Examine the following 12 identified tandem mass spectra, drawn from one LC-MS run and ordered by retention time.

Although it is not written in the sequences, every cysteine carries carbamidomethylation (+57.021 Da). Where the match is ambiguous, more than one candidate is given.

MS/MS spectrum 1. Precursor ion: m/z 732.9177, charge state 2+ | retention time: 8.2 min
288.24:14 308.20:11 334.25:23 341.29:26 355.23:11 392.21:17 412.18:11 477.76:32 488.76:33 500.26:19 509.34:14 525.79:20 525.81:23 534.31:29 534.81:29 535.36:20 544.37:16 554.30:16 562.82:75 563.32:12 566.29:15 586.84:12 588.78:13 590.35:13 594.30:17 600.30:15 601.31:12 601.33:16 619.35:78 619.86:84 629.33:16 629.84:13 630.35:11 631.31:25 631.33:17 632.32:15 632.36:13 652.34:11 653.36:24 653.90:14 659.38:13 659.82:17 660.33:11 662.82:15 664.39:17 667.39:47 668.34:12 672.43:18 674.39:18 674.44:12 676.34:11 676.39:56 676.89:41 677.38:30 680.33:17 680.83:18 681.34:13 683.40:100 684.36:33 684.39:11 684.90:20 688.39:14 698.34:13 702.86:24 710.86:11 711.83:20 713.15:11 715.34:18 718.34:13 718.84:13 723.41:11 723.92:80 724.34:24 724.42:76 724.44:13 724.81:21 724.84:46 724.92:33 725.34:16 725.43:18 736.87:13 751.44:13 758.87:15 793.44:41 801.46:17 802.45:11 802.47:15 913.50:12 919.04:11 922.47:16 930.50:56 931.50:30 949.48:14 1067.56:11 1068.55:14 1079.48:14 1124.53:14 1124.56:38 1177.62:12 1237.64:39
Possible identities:
- VKLGHEEQQKRL | confident
Mass error: -0.0 ppm | Intensity explained: 34% | Bonds covered: 10 of 11
Peak annotations: 288.24 -> y2; 544.37 -> y4; 672.43 -> y5; 801.46 -> y6; 930.50 -> y7; 1067.56 -> y8; 534.31 -> y8 2+; 1124.56 -> y9; 562.82 -> y9 2+; 1237.64 -> y10; 619.35 -> y10 2+; 683.40 -> y11 2+; 341.29 -> b3; 535.36 -> b5; 664.39 -> b6; 793.44 -> b7; 1177.62 -> b10; 667.39 -> b11 2+; 913.50 -> y7-NH3; 723.92 -> parent-H2O 2+; 802.45 -> y6 iso1; 931.50 -> y7 iso1

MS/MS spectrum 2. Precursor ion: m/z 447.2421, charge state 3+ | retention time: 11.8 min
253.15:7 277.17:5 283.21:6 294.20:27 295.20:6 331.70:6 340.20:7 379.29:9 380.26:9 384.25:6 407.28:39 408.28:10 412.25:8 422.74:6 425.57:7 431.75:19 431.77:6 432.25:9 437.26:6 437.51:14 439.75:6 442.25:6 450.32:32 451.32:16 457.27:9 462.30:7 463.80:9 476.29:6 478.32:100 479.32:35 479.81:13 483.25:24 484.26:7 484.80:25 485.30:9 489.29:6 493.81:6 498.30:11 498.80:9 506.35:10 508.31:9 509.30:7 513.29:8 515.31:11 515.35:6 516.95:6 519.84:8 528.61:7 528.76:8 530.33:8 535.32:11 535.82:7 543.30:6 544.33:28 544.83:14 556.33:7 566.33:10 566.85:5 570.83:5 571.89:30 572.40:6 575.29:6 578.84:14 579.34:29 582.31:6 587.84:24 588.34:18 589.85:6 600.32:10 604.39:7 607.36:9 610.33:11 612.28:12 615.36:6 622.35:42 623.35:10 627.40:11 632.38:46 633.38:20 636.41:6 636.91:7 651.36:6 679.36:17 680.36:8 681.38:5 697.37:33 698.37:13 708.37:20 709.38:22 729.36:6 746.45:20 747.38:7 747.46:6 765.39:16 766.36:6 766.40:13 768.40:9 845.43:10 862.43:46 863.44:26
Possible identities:
- RHIAPGPKETSF | confident
Mass error: +0.0 ppm | Intensity explained: 42% | Bonds covered: 10 of 11
Peak annotations: 253.15 -> y2; 483.25 -> y4; 708.37 -> y6; 765.39 -> y7; 862.43 -> y8; 431.75 -> y8 2+; 294.20 -> b2; 407.28 -> b3; 478.32 -> b4; 575.29 -> b5; 632.38 -> b6; 729.36 -> b7; 493.81 -> b9 2+; 544.33 -> b10 2+; 587.84 -> b11 2+; 277.17 -> b2-NH3; 379.29 -> a3; 450.32 -> a4; 408.28 -> b3 iso1; 479.32 -> b4 iso1; 484.26 -> y4 iso1; 633.38 -> b6 iso1; 766.36 -> y7 iso1; 863.44 -> y8 iso1

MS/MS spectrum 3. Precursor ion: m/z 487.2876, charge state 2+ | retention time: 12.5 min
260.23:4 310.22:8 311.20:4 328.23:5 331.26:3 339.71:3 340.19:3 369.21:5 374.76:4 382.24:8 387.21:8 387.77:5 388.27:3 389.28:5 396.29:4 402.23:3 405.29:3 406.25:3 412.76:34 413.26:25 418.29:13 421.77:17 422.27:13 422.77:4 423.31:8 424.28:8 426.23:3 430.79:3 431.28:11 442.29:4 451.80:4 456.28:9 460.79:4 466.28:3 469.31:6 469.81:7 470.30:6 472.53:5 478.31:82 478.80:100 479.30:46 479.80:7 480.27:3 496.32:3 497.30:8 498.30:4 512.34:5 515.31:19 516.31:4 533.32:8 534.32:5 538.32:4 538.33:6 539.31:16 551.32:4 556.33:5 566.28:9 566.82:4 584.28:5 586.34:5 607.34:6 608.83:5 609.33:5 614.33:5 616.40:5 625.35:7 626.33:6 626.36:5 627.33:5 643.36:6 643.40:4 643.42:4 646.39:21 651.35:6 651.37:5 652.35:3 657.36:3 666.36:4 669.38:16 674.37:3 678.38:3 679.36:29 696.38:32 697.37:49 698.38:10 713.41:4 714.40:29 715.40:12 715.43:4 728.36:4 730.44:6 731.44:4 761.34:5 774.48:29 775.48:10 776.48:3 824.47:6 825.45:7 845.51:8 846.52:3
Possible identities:
- QAKLDSAKL | confident
Mass error: +0.3 ppm | Intensity explained: 41% | Bonds covered: 8 of 8
Peak annotations: 260.23 -> y2; 331.26 -> y3; 418.29 -> y4; 533.32 -> y5; 646.39 -> y6; 774.48 -> y7; 845.51 -> y8; 328.23 -> b3; 556.33 -> b5; 643.36 -> b6; 714.40 -> b7; 421.77 -> b8 2+; 515.31 -> y5-H2O; 310.22 -> b3-H2O; 538.33 -> b5-H2O; 539.31 -> b5-NH3; 625.35 -> b6-H2O; 696.38 -> b7-H2O; 697.37 -> b7-NH3; 824.47 -> b8-H2O; 478.31 -> parent-H2O 2+; 698.38 -> b7-NH3 iso1; 715.40 -> b7 iso1; 775.48 -> y7 iso1; 846.52 -> y8 iso1

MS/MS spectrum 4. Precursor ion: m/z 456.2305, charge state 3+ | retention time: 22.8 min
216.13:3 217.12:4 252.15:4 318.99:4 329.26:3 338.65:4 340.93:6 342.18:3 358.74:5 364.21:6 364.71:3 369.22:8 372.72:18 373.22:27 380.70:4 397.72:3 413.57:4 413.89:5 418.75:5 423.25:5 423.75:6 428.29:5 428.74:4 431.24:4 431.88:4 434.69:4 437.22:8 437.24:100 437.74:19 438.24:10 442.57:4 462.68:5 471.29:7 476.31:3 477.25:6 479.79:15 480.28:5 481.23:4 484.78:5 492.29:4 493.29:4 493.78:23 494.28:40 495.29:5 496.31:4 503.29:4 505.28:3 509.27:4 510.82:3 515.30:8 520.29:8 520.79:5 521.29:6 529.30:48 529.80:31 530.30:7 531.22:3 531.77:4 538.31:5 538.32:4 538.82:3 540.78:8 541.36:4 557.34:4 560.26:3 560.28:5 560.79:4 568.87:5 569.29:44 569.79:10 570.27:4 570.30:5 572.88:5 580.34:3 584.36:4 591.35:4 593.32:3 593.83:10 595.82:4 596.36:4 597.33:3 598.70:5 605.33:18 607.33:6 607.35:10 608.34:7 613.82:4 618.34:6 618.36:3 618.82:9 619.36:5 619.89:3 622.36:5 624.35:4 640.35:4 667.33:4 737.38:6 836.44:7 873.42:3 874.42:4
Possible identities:
- NHLELHELAQY | confident
Mass error: +1.4 ppm | Intensity explained: 33% | Bonds covered: 5 of 10
Peak annotations: 252.15 -> b2; 607.35 -> b5; 372.72 -> b6 2+; 493.78 -> b8 2+; 529.30 -> b9 2+; 605.33 -> y5-H2O; 520.29 -> b9-H2O 2+; 437.24 -> y7 2+ or b7 2+; 494.28 -> y4 or b4

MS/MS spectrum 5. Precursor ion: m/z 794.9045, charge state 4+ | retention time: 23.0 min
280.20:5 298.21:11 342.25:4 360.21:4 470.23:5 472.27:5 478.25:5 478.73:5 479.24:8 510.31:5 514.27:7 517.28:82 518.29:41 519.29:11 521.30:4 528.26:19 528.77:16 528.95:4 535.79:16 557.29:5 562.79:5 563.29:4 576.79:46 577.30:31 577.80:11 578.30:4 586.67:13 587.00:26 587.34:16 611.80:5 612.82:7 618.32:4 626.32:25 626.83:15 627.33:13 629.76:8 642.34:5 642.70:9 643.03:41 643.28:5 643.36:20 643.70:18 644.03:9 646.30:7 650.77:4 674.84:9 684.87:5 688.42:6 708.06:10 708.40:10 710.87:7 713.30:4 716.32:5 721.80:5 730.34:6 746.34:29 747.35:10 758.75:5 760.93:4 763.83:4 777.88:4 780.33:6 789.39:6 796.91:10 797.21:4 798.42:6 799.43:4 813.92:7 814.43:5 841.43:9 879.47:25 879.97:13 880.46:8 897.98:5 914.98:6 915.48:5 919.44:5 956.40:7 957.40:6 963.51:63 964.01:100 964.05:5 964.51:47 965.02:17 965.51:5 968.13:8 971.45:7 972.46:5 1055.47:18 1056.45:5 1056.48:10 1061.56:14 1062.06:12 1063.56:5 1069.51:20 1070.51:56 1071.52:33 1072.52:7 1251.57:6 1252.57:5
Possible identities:
- KFHPDTDDVPVPAPAGDQKEVDTSEKKLL | probable
Mass error: -4.7 ppm | Intensity explained: 35% | Bonds covered: 9 of 28
Peak annotations: 517.28 -> y9 2+; 879.47 -> y16 2+; 587.00 -> y16 3+; 914.98 -> y17 2+; 964.01 -> y18 2+; 643.03 -> y18 3+; 1061.56 -> y20 2+; 510.31 -> b4; 841.43 -> b7; 956.40 -> b8; 1055.47 -> b9; 528.26 -> b9 2+; 576.79 -> b10 2+; 1251.57 -> b11; 626.32 -> b11 2+; 674.84 -> b12 2+; 708.40 -> b6-H2O or y20 3+; 1056.45 -> b9 iso1; 1252.57 -> b11 iso1

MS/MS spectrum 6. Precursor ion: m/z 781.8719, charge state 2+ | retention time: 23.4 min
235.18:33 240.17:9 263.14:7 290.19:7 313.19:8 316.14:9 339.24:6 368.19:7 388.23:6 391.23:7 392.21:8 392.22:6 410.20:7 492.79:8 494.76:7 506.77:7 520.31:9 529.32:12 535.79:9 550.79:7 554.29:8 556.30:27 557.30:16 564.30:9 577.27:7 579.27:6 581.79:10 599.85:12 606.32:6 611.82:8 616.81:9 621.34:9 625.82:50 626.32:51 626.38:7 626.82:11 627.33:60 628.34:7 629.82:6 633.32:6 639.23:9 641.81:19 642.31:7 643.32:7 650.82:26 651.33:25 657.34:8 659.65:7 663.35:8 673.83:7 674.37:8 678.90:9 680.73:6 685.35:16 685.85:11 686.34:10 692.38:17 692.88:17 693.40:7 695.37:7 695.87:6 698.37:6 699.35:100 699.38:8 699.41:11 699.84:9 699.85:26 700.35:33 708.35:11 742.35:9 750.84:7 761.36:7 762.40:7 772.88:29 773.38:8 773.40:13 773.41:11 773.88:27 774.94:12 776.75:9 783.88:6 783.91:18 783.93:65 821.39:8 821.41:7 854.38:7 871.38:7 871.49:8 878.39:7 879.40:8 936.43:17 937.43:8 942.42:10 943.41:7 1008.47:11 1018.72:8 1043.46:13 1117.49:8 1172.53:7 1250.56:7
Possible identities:
- YVEKTAEDAKDFF | confident
Mass error: -0.5 ppm | Intensity explained: 41% | Bonds covered: 11 of 12
Peak annotations: 313.19 -> y2; 556.30 -> y4; 627.33 -> y5; 742.35 -> y6; 871.49 -> y7; 942.42 -> y8; 1043.46 -> y9; 650.82 -> y11 2+; 700.35 -> y12 2+; 263.14 -> b2; 392.21 -> b3; 520.31 -> b4; 621.34 -> b5; 692.38 -> b6; 821.39 -> b7; 936.43 -> b8; 1250.56 -> b11; 625.82 -> b11 2+; 699.35 -> b12 2+; 410.20 -> y3-H2O; 854.38 -> y7-NH3; 674.37 -> b6-H2O; 1117.49 -> b10-H2O; 235.18 -> a2; 772.88 -> parent-H2O 2+; 628.34 -> y5 iso1; 937.43 -> b8 iso1; 943.41 -> y8 iso1

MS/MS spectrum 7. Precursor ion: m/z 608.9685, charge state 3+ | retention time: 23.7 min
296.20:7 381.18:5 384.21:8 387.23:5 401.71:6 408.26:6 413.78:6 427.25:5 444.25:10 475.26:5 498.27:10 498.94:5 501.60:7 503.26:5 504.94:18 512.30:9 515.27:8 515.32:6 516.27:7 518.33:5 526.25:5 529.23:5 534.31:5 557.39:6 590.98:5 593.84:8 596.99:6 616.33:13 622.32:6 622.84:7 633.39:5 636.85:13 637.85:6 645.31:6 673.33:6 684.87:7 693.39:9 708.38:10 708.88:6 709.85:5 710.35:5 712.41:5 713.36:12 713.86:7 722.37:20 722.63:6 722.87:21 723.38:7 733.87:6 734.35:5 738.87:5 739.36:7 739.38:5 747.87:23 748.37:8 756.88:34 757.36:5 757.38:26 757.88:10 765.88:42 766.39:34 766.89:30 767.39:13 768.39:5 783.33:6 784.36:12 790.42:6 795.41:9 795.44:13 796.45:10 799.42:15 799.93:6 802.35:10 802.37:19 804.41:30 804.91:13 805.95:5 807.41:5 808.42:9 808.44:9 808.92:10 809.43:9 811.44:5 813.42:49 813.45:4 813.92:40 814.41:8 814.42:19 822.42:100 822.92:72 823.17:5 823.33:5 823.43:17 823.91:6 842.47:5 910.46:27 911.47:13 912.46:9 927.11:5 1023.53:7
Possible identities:
- EEKQGTEIDGRSISLY | confident
Mass error: -3.5 ppm | Intensity explained: 32% | Bonds covered: 9 of 15
Peak annotations: 795.44 -> y7; 910.46 -> y8; 1023.53 -> y9; 512.30 -> y9 2+; 387.23 -> b3; 515.27 -> b4; 673.33 -> b6; 802.37 -> b7; 722.37 -> b13 2+; 765.88 -> b14 2+; 822.42 -> b15 2+; 498.27 -> b4-NH3; 713.36 -> b13-H2O 2+; 756.88 -> b14-H2O 2+; 813.42 -> b15-H2O 2+; 784.36 -> b7-H2O or y14 2+; 911.47 -> y8 iso1

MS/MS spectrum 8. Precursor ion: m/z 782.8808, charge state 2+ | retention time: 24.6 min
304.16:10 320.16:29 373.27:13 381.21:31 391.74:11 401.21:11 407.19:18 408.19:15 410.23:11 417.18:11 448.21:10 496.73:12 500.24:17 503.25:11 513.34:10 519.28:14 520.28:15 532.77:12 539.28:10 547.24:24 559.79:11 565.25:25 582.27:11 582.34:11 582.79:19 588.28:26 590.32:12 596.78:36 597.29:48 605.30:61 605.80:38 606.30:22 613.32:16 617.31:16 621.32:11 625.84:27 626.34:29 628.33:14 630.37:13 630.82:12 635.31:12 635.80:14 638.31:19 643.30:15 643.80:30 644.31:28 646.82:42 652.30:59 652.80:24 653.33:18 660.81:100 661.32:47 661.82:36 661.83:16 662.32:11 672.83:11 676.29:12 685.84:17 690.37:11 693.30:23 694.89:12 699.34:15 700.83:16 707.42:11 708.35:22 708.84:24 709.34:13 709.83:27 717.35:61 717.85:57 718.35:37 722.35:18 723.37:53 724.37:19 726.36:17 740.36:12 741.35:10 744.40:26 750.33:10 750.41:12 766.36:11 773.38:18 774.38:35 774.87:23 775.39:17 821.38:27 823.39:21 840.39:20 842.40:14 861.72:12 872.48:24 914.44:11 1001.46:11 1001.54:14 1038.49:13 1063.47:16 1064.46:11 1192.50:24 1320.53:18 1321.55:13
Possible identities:
- DGFSSAQKNQEQLL | confident
Mass error: -3.7 ppm | Intensity explained: 25% | Bonds covered: 10 of 13
Peak annotations: 373.27 -> y3; 630.37 -> y5; 744.40 -> y6; 872.48 -> y7; 320.16 -> b3; 407.19 -> b4; 565.25 -> b6; 693.30 -> b7; 821.38 -> b8; 1063.47 -> b10; 1192.50 -> b11; 596.78 -> b11 2+; 1320.53 -> b12; 660.81 -> b12 2+; 717.35 -> b13 2+; 613.32 -> y5-NH3; 547.24 -> b6-H2O; 676.29 -> b7-NH3; 1064.46 -> b10 iso1; 1321.55 -> b12 iso1

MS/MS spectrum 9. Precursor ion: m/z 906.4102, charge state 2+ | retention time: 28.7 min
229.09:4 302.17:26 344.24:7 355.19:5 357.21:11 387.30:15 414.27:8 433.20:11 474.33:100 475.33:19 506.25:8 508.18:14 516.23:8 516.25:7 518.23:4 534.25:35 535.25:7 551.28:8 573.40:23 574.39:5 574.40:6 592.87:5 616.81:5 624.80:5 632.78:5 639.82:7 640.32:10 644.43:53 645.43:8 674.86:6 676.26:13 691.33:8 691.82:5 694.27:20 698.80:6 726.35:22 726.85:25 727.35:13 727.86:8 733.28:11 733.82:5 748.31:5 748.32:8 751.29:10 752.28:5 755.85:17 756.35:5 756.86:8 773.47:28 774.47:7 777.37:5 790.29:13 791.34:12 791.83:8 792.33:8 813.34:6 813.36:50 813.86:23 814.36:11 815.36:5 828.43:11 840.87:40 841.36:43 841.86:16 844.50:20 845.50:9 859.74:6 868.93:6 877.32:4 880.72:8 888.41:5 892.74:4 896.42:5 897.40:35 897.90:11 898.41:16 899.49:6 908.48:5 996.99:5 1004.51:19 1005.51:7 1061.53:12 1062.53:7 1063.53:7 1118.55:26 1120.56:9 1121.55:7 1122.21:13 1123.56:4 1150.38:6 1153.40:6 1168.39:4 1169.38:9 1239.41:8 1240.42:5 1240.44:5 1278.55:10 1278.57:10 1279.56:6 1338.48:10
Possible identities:
- SVDMTCGGCAEAVSRVL | confident
Mass error: +2.6 ppm | Intensity explained: 58% | Bonds covered: 14 of 16
Peak annotations: 387.30 -> y3; 474.33 -> y4; 573.40 -> y5; 644.43 -> y6; 773.47 -> y7; 844.50 -> y8; 1004.51 -> y9; 1061.53 -> y10; 1118.55 -> y11; 1278.57 -> y12; 639.82 -> y12 2+; 755.85 -> y14 2+; 813.36 -> y15 2+; 302.17 -> b3; 433.20 -> b4; 534.25 -> b5; 694.27 -> b6; 751.29 -> b7; 1168.39 -> b11; 1239.41 -> b12; 1338.48 -> b13; 840.87 -> b16 2+; 516.23 -> b5-H2O; 676.26 -> b6-H2O; 733.28 -> b7-H2O; 790.29 -> b8-H2O; 1150.38 -> b11-H2O; 506.25 -> a5; 897.40 -> parent-H2O 2+; 475.33 -> y4 iso1; 535.25 -> b5 iso1; 574.39 -> y5 iso1; 645.43 -> y6 iso1; 752.28 -> b7 iso1; 774.47 -> y7 iso1; 845.50 -> y8 iso1; 1005.51 -> y9 iso1; 1062.53 -> y10 iso1; 1240.42 -> b12 iso1; 1279.56 -> y12 iso1

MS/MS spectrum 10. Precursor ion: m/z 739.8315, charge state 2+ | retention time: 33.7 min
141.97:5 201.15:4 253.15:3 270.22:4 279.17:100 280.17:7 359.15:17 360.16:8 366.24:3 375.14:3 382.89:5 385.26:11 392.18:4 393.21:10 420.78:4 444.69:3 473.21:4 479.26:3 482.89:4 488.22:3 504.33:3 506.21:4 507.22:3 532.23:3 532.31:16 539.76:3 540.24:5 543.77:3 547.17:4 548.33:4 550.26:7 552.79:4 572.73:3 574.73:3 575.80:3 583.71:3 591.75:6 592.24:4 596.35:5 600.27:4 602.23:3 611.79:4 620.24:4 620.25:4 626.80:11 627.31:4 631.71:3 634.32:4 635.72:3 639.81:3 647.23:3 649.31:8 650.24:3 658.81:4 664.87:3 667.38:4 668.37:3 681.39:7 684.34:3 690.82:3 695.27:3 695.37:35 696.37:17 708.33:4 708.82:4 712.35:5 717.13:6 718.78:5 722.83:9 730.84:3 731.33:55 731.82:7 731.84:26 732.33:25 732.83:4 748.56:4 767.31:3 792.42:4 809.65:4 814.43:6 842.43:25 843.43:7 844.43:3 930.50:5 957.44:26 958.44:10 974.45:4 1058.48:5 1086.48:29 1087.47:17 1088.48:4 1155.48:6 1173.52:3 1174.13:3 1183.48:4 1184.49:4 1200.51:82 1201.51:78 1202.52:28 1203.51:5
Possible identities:
- RIDFYFDENPY | confident
Mass error: -2.0 ppm | Intensity explained: 51% | Bonds covered: 8 of 10
Peak annotations: 279.17 -> y2; 393.21 -> y3; 270.22 -> b2; 385.26 -> b3; 532.31 -> b4; 695.37 -> b5; 842.43 -> b6; 957.44 -> b7; 1086.48 -> b8; 1200.51 -> b9; 375.14 -> y3-H2O; 620.24 -> y5-NH3; 767.31 -> y6-NH3; 253.15 -> b2-NH3; 1183.48 -> b9-NH3; 504.33 -> a4; 667.38 -> a5; 696.37 -> b5 iso1; 843.43 -> b6 iso1; 958.44 -> b7 iso1; 1087.47 -> b8 iso1; 1184.49 -> b9-NH3 iso1; 1201.51 -> b9 iso1

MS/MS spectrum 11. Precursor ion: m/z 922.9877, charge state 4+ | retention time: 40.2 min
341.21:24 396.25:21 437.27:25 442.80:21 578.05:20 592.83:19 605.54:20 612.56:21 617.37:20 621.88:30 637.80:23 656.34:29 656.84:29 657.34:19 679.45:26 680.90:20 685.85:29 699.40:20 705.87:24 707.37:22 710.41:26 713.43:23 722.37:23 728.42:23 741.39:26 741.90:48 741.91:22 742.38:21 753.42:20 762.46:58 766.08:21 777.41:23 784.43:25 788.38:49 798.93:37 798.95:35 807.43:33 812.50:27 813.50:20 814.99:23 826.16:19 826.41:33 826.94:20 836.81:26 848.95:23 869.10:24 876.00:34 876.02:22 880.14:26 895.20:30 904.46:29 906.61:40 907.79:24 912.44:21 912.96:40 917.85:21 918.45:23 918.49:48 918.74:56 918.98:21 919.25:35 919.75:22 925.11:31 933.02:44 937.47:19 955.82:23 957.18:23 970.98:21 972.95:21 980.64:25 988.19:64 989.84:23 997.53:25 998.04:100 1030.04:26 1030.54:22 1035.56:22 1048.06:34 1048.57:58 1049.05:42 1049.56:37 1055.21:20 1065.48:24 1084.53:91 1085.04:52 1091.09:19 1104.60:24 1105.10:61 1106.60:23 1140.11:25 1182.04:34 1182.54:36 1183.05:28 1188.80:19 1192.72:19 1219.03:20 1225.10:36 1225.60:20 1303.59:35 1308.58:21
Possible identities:
- IKNVCLPPEMEVALTEDQVPALKTEAPLAKDGVL | confident
Mass error: -6.8 ppm | Intensity explained: 29% | Bonds covered: 12 of 33
Peak annotations: 812.50 -> y8; 876.00 -> y17 2+; 933.02 -> y18 2+; 998.04 -> y19 2+; 1048.57 -> y20 2+; 1105.10 -> y21 2+; 1140.11 -> y22 2+; 988.19 -> y28 3+; 728.42 -> b6; 1182.54 -> b10; 656.34 -> b11 2+; 705.87 -> b12 2+; 741.39 -> b13 2+; 912.96 -> b16 2+; 1084.53 -> b19 2+; 1225.10 -> b22 2+; 437.27 -> b4-H2O; 710.41 -> b6-H2O; 807.43 -> b7-H2O; 918.74 -> parent-H2O 4+

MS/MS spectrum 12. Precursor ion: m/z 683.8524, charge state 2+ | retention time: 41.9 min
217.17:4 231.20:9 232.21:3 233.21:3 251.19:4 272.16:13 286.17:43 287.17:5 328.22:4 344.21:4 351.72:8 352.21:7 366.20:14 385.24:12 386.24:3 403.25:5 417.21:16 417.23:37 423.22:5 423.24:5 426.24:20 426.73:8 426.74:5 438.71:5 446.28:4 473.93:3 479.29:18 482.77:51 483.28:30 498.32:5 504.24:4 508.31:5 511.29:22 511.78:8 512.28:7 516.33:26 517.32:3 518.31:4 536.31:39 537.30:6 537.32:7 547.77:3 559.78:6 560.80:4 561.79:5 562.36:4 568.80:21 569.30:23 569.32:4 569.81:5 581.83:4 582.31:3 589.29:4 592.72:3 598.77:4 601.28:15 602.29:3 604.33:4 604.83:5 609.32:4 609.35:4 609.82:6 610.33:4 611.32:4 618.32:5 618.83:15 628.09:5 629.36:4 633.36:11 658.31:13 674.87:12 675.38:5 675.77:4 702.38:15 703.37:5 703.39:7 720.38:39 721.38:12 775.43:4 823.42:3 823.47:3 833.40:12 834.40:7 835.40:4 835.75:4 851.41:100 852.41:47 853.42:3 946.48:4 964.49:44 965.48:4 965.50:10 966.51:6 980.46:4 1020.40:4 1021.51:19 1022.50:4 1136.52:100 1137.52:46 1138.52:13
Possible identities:
- HIDLGPSMLGDVL | confident
Mass error: -4.4 ppm | Intensity explained: 62% | Bonds covered: 10 of 12
Peak annotations: 231.20 -> y2; 403.25 -> y4; 516.33 -> y5; 251.19 -> b2; 366.20 -> b3; 479.29 -> b4; 536.31 -> b5; 633.36 -> b6; 720.38 -> b7; 851.41 -> b8; 426.24 -> b8 2+; 964.49 -> b9; 482.77 -> b9 2+; 1021.51 -> b10; 511.29 -> b10 2+; 1136.52 -> b11; 568.80 -> b11 2+; 328.22 -> y3-H2O; 385.24 -> y4-H2O; 498.32 -> y5-H2O; 629.36 -> y6-H2O; 518.31 -> b5-H2O; 702.38 -> b7-H2O; 833.40 -> b8-H2O; 946.48 -> b9-H2O; 508.31 -> a5; 823.42 -> a8; 674.87 -> parent-H2O 2+; 517.32 -> y5 iso1; 537.30 -> b5 iso1; 703.37 -> b7-H2O iso1; 721.38 -> b7 iso1; 834.40 -> b8-H2O iso1; 852.41 -> b8 iso1; 965.48 -> b9 iso1; 1022.50 -> b10 iso1; 1137.52 -> b11 iso1

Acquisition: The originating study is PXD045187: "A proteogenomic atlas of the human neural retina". This sample is of Homo sapiens origin. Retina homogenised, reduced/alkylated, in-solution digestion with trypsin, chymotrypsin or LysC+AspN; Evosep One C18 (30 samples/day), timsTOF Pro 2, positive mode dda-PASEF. Experimental condition: material: neural retina; clinical group: healthy (no visual impairment). Protein digestion was performed with chymotrypsin. What were the spectra measured on? timsTOF Pro 2. Low-resolution MS/MS; allow 0.5 m/z on fragment masses.